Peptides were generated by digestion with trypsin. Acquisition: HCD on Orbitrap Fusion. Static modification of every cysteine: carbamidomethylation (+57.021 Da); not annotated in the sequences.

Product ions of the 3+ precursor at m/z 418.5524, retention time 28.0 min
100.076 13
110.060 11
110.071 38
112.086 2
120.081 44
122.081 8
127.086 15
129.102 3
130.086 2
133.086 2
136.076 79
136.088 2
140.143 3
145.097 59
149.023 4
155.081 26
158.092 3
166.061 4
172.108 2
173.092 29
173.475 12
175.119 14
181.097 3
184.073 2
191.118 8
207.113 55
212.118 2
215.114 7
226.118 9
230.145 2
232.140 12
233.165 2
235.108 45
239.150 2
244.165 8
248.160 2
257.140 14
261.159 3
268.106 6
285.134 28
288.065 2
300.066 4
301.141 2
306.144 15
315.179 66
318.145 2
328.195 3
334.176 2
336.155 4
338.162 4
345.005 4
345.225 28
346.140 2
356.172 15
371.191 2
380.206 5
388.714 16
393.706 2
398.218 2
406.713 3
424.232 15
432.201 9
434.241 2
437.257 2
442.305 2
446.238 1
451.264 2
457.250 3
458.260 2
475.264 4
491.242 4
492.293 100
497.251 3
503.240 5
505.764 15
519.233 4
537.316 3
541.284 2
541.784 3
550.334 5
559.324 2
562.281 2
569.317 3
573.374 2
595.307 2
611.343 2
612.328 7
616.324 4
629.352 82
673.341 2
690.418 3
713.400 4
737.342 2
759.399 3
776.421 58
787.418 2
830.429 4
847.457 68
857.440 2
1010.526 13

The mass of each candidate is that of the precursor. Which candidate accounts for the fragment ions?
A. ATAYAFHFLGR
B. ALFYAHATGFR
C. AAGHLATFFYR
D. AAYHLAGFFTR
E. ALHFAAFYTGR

Candidate A. The matched b and y ions number 14 for A, 2 for B, 1 for C, 3 for D and 2 for E.

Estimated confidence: almost certain
Peak annotations:
175.119 → y1
232.140 → y2
345.225 → y3
492.293 → y4
629.352 → y5
315.179 → y5(2+)
776.421 → y6
388.714 → y6(2+)
847.457 → y7
424.232 → y7(2+)
1010.526 → y8
505.764 → y8(2+)
541.284 → y9(2+)
173.092 → b2
158.092 → y1-17
215.114 → y2-17
328.195 → y3-17
475.264 → y4-17
612.328 → y5-17
759.399 → y6-17
830.429 → y7-17
497.251 → y8-17(2+)
155.081 → b2-18
226.118 → b3-18
145.097 → a2
207.113 → int AY-28
233.165 → int FL-28
235.108 → int AY
257.140 → int FH-28
261.159 → int FL
285.134 → int FH
306.144 → int AYA
318.145 → int TAY-18
336.155 → int TAY
356.172 → int AFH
398.218 → int HFL
432.201 → int FHF
503.240 → int AFHF
519.233 → int YAFH
110.071 → Imm-H
112.086 → Imm-R-17
120.081 → Imm-F
136.076 → Imm-Y